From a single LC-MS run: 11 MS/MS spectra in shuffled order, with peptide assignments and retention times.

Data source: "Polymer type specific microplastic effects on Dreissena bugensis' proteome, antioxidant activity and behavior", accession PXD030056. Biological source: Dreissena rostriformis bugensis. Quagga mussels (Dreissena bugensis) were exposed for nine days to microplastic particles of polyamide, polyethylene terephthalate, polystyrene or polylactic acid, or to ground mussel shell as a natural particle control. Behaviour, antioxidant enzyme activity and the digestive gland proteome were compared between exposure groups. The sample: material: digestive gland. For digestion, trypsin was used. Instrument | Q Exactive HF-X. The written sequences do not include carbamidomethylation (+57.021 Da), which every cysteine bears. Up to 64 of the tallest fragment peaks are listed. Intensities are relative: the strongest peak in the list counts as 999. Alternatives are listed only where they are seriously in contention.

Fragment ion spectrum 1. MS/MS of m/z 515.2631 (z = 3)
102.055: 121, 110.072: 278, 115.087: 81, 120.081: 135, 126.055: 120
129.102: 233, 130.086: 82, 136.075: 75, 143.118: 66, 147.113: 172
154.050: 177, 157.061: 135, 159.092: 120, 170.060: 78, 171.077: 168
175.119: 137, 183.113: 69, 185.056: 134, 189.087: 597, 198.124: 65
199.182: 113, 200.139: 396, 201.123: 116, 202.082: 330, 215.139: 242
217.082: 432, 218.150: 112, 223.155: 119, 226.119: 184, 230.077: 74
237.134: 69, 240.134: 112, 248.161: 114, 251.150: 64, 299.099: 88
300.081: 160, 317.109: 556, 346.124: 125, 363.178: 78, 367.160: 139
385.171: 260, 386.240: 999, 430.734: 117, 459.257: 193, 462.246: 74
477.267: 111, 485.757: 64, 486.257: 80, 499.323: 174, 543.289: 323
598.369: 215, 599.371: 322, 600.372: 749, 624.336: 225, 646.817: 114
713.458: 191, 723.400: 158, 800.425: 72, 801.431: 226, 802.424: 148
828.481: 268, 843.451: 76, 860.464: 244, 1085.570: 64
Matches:
  SEELPQHVFTQTK (prob. 0.99)
Labelled peaks: 147.113 -> y1+, 248.161 -> y2+, 477.267 -> y4+, 624.336 -> y5+, 723.400 -> y6+, 860.464 -> y7+, 430.734 -> y7++, 1085.570 -> y9+, 543.289 -> y9++, 217.082 -> b2+, 346.124 -> b3+, 129.102 -> y1-H2O+, 130.086 -> y1-NH3+, 459.257 -> y4-H2O+, 485.757 -> y8-H2O++, 486.257 -> y8-NH3++, 189.087 -> a2+, 363.178 -> internal PQH, 462.246 -> internal PQHV, 102.055 -> imm E, 110.072 -> imm H, 120.081 -> imm F
Elution time: 60.8 minutes

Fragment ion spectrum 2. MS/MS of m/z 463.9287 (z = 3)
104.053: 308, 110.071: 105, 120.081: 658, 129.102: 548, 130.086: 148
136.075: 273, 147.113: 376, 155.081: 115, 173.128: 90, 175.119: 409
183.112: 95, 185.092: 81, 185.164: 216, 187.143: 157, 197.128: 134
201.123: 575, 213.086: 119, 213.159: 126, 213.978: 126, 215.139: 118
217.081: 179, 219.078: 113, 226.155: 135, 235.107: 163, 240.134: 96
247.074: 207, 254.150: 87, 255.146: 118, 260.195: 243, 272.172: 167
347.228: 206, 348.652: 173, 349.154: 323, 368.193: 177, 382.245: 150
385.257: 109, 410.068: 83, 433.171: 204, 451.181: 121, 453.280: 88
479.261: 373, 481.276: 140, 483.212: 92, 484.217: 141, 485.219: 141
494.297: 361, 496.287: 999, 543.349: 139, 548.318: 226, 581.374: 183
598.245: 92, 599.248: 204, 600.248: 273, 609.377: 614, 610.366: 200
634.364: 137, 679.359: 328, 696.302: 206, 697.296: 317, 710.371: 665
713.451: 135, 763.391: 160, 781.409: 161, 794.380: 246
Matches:
  KPGVNIATDFSIK (prob. 0.99)
Labelled peaks: 147.113 -> y1+, 260.195 -> y2+, 347.228 -> y3+, 494.297 -> y4+, 710.371 -> y6+, 781.409 -> y7+, 226.155 -> b2+, 382.245 -> b4+, 496.287 -> b5+, 609.377 -> b6+, 129.102 -> y1-H2O+, 130.086 -> y1-NH3+, 763.391 -> y7-H2O+, 183.112 -> b4-NH3++, 479.261 -> b5-NH3+, 240.134 -> b5-NH3++, 581.374 -> a6+, 254.150 -> internal PGV, 368.193 -> internal PGVN, 451.181 -> internal TDFS, 481.276 -> internal PGVNI, 120.081 -> imm F
Elution time: 78.5 minutes

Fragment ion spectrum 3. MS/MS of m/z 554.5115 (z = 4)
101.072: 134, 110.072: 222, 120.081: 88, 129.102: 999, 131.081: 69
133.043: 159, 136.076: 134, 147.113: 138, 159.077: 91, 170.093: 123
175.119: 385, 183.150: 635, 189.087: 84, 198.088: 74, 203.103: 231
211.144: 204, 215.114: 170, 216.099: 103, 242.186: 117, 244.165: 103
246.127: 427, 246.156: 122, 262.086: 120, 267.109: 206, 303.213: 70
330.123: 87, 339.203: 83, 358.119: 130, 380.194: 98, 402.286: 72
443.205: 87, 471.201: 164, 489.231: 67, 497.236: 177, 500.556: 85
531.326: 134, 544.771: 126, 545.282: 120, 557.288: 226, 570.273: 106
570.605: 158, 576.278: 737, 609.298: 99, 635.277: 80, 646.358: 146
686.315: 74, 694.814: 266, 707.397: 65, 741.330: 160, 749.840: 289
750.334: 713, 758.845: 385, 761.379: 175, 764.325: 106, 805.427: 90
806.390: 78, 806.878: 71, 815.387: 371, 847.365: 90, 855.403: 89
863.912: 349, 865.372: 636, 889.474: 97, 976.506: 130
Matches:
  GGTCIPIQCDHSKDDDIKR (prob. 0.99)
Labelled peaks: 175.119 -> y1+, 303.213 -> y2+, 531.326 -> y4+, 646.358 -> y5+, 761.379 -> y6+, 889.474 -> y7+, 976.506 -> y8+, 557.288 -> y9++, 694.814 -> y11++, 758.845 -> y12++, 815.387 -> y13++, 863.912 -> y14++, 576.278 -> y14+++, 216.099 -> b3+, 749.840 -> y12-H2O++, 750.334 -> y12-NH3++, 806.878 -> y13-NH3++, 855.403 -> y14-NH3++, 198.088 -> b3-H2O+, 358.119 -> b4-H2O+, 471.201 -> b5-H2O+, 131.081 -> internal GT-CO, 159.077 -> internal GT, 183.150 -> internal IP-CO, 211.144 -> internal IP, 242.186 -> internal IK, 262.086 -> internal TC, 339.203 -> internal PIQ, 101.072 -> imm Q, 110.072 -> imm H, 133.043 -> imm C(cam)
Elution time: 41.5 minutes

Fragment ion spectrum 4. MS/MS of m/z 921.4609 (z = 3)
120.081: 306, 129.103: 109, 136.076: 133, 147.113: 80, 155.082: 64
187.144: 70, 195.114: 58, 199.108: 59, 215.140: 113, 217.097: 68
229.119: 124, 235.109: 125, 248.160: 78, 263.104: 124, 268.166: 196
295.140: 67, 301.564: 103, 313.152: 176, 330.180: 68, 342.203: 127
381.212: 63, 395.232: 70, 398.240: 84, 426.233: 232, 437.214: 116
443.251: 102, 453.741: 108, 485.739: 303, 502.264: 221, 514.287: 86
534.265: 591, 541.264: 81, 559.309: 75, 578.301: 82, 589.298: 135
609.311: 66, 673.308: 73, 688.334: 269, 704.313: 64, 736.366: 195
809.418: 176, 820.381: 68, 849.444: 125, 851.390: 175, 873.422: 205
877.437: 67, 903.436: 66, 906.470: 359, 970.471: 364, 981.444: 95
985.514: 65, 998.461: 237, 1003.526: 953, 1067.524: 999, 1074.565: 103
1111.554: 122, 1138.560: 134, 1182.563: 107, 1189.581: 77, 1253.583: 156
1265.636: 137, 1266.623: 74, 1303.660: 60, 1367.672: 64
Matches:
  FDPTNIYFIATLLDAPPPM[Oxidation]AYFTK (prob. 0.99)
Labelled peaks: 147.113 -> y1+, 248.160 -> y2+, 395.232 -> y3+, 873.422 -> y7+, 437.214 -> y7++, 970.471 -> y8+, 485.739 -> y8++, 1067.524 -> y9+, 534.265 -> y9++, 1138.560 -> y10+, 1253.583 -> y11+, 263.104 -> b2+, 688.334 -> b6+, 851.390 -> b7+, 998.461 -> b8+, 1111.554 -> b9+, 1182.563 -> b10+, 129.103 -> y1-H2O+, 541.264 -> y4-NH3+, 809.418 -> y7-CH4SO+, 906.470 -> y8-CH4SO+, 453.741 -> y8-CH4SO++, 1003.526 -> y9-CH4SO+, 502.264 -> y9-CH4SO++, 1074.565 -> y10-CH4SO+, 1189.581 -> y11-CH4SO+, 981.444 -> b8-NH3+, 1265.636 -> b11-H2O+, 1266.623 -> b11-NH3+, 235.109 -> a2+, 187.144 -> internal TL-CO, 195.114 -> internal PP, 199.108 -> internal PT, 215.140 -> internal TL, 229.119 -> internal LD, 295.140 -> internal PTN-H2O, 313.152 -> internal PTN, 342.203 -> internal LLD, 426.233 -> internal PTNI, 443.251 -> internal TLLD, 589.298 -> internal PTNIY, 736.366 -> internal PTNIYF, 120.081 -> imm F, 136.076 -> imm Y
Elution time: 182.7 minutes

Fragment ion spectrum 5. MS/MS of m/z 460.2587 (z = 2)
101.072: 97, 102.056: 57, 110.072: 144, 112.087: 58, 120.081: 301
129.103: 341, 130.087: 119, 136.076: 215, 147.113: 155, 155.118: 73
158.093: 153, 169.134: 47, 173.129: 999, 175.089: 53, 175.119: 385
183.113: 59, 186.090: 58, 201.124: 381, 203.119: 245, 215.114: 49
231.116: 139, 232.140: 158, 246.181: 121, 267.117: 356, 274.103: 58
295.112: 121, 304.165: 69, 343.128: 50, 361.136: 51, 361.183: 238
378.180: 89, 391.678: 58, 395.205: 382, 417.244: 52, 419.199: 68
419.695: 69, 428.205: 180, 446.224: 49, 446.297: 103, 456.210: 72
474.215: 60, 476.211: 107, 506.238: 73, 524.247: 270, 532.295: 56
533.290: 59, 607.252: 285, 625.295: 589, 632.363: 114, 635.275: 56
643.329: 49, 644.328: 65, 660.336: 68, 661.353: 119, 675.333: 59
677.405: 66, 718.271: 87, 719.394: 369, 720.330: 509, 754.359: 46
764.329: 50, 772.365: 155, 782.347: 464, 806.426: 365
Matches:
  LSSGESLVK (prob. 0.99)
Labelled peaks: 147.113 -> y1+, 246.181 -> y2+, 446.297 -> y4+, 632.363 -> y6+, 719.394 -> y7+, 806.426 -> y8+, 201.124 -> b2+, 474.215 -> b5+, 129.103 -> y1-H2O+, 130.087 -> y1-NH3+, 395.205 -> y8-NH3++, 183.113 -> b2-H2O+, 456.210 -> b5-H2O+, 173.129 -> a2+, 446.224 -> a5+, 274.103 -> internal SGE, 361.136 -> internal SSGE, 102.056 -> imm E
Elution time: 45.4 minutes

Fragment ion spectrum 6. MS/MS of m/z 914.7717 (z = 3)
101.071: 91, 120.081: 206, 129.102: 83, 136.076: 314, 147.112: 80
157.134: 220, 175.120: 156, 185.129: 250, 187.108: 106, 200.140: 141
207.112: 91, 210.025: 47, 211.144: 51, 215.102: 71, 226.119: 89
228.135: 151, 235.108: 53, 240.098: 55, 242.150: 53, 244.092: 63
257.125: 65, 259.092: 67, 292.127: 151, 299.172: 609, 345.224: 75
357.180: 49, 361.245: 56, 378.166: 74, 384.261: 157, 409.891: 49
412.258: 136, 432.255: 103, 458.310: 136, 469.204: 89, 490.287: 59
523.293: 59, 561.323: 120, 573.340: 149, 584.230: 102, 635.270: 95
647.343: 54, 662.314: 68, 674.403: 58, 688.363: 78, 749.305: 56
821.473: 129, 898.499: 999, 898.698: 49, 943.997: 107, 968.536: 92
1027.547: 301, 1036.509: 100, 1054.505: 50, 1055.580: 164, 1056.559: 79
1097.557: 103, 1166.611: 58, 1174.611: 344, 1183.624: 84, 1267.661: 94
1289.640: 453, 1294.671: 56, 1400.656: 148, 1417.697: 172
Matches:
  DVYQENPQQDDVQQSFFLAETLK (prob. 0.99)
Labelled peaks: 147.112 -> y1+, 361.245 -> y3+, 490.287 -> y4+, 561.323 -> y5+, 674.403 -> y6+, 821.473 -> y7+, 968.536 -> y8+, 1055.580 -> y9+, 1183.624 -> y10+, 1054.505 -> y18++, 215.102 -> b2+, 378.166 -> b3+, 635.270 -> b5+, 749.305 -> b6+, 129.102 -> y1-H2O+, 1166.611 -> y10-NH3+, 1294.671 -> y11-NH3+, 647.343 -> y11-H2O++, 187.108 -> a2+, 469.204 -> internal QENP, 584.230 -> internal PQQDD, 101.071 -> imm Q, 120.081 -> imm F, 136.076 -> imm Y
Elution time: 141.2 minutes

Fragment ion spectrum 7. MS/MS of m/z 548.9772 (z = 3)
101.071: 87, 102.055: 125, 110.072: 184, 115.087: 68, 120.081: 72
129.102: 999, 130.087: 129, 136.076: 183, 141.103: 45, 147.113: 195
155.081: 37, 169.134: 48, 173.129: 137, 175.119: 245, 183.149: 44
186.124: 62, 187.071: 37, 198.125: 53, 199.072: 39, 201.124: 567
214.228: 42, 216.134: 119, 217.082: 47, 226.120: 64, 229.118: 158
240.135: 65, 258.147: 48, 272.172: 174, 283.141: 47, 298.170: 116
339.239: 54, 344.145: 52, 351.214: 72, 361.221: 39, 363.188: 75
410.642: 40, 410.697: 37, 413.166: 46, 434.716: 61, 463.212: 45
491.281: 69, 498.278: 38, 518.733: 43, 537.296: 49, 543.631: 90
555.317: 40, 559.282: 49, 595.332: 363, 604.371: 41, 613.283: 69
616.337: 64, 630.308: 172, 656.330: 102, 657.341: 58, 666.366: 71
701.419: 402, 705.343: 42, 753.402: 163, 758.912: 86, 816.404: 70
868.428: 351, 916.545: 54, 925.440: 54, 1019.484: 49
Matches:
  KGDLTDVSKPLKSEK (prob. 0.99)
Labelled peaks: 147.113 -> y1+, 363.188 -> y3+, 491.281 -> y4+, 604.371 -> y5+, 701.419 -> y6+, 351.214 -> y6++, 916.545 -> y8+, 758.912 -> y14++, 186.124 -> b2+, 258.147 -> b5++, 630.308 -> b6+, 816.404 -> b8+, 129.102 -> y1-H2O+, 130.087 -> y1-NH3+, 283.141 -> b3-H2O+, 613.283 -> b6-NH3+, 339.239 -> internal KPL, 555.317 -> internal PLKSE, 102.055 -> imm E
Elution time: 35.7 minutes

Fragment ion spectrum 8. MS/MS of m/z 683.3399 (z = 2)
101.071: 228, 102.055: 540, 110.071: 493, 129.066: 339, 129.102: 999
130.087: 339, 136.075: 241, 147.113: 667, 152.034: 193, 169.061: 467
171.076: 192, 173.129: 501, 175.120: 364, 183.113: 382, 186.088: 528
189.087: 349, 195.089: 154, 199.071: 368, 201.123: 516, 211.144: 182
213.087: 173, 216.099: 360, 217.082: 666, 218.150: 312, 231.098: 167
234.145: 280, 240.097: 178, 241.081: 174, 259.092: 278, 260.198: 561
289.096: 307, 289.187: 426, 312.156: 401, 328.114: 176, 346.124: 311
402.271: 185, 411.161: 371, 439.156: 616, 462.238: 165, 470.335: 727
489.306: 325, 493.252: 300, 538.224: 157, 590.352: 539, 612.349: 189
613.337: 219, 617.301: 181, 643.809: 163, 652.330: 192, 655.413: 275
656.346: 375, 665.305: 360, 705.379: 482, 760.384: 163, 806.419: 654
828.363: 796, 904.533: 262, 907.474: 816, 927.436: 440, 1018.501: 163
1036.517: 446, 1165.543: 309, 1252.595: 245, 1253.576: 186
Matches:
  LSEETTDTSLAAK (prob. 0.99)
Labelled peaks: 147.113 -> y1+, 218.150 -> y2+, 289.187 -> y3+, 402.271 -> y4+, 489.306 -> y5+, 590.352 -> y6+, 705.379 -> y7+, 806.419 -> y8+, 907.474 -> y9+, 1036.517 -> y10+, 1252.595 -> y12+, 201.123 -> b2+, 129.102 -> y1-H2O+, 130.087 -> y1-NH3+, 1018.501 -> y10-H2O+, 183.113 -> b2-H2O+, 312.156 -> b3-H2O+, 173.129 -> a2+, 328.114 -> internal SEE-H2O, 346.124 -> internal SEE, 102.055 -> imm E
Elution time: 52.2 minutes

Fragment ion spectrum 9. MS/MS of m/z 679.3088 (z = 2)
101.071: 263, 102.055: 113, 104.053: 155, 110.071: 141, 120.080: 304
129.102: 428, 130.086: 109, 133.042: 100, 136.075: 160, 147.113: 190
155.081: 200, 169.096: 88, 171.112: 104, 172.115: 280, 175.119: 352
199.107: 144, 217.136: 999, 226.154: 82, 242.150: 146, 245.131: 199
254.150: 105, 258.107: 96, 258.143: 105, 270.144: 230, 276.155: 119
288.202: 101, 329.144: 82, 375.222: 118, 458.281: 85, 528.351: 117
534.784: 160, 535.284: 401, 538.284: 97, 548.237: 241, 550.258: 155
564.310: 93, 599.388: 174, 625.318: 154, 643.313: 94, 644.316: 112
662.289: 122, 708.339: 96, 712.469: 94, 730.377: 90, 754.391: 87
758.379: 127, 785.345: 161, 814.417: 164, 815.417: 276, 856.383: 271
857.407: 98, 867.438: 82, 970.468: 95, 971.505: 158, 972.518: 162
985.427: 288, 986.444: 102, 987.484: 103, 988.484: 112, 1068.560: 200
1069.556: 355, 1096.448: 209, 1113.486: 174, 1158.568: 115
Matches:
  MIQEACSYVEK (prob. 0.99)
Labelled peaks: 147.113 -> y1+, 276.155 -> y2+, 375.222 -> y3+, 538.284 -> y4+, 625.318 -> y5+, 785.345 -> y6+, 856.383 -> y7+, 985.427 -> y8+, 1113.486 -> y9+, 245.131 -> b2+, 129.102 -> y1-H2O+, 130.086 -> y1-NH3+, 258.143 -> y2-H2O+, 1096.448 -> y9-NH3+, 548.237 -> y9-H2O++, 217.136 -> a2+, 329.144 -> internal QEA, 101.071 -> imm Q, 102.055 -> imm E, 104.053 -> imm M, 133.042 -> imm C(cam), 136.075 -> imm Y
Elution time: 62.2 minutes

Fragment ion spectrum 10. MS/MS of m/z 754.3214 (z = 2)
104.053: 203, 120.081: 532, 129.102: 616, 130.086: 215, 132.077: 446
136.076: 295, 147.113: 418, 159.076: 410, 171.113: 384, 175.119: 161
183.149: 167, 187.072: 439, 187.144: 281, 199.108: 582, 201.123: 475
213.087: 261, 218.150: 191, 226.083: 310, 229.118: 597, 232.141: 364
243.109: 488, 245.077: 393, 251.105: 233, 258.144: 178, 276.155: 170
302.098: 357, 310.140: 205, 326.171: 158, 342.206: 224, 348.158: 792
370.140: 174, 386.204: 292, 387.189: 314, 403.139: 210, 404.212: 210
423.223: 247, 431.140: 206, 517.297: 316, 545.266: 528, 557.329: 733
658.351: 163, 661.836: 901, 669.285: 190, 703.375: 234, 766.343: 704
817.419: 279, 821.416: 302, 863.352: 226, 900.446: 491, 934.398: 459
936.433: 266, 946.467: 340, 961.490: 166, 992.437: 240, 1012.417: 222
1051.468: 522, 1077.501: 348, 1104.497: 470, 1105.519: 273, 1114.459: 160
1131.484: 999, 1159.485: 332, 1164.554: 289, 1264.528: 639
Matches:
  DADEMENWLQEK (prob. 0.99)
Labelled peaks: 147.113 -> y1+, 276.155 -> y2+, 404.212 -> y3+, 517.297 -> y4+, 703.375 -> y5+, 817.419 -> y6+, 946.467 -> y7+, 1077.501 -> y8+, 187.072 -> b2+, 302.098 -> b3+, 431.140 -> b4+, 129.102 -> y1-H2O+, 130.086 -> y1-NH3+, 258.144 -> y2-H2O+, 386.204 -> y3-H2O+, 387.189 -> y3-NH3+, 159.076 -> a2+, 104.053 -> imm M
Elution time: 108.7 minutes

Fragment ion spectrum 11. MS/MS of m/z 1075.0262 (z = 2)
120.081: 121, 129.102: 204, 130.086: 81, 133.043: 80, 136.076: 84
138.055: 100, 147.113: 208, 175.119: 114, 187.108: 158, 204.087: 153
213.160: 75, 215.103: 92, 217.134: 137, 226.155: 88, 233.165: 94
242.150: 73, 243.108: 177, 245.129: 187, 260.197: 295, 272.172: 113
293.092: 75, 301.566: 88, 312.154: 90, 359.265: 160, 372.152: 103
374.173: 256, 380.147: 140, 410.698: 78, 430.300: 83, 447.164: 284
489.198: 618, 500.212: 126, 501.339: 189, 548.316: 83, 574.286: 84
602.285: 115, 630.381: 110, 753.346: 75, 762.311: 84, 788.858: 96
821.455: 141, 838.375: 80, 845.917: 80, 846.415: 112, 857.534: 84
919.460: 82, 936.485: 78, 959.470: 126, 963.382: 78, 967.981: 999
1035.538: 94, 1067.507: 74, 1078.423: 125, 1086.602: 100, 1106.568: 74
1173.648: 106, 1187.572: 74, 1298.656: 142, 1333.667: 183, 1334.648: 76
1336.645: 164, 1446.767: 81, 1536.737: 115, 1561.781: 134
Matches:
  NQEQLSIDDAVDTTAPLYR (prob. 0.99)
Labelled peaks: 175.119 -> y1+, 548.316 -> y4+, 821.455 -> y7+, 936.485 -> y8+, 1035.538 -> y9+, 1106.568 -> y10+, 1336.645 -> y12+, 1536.737 -> y14+, 243.108 -> b2+, 372.152 -> b3+, 500.212 -> b4+, 919.460 -> y8-NH3+, 136.076 -> imm Y
Elution time: 111.1 minutes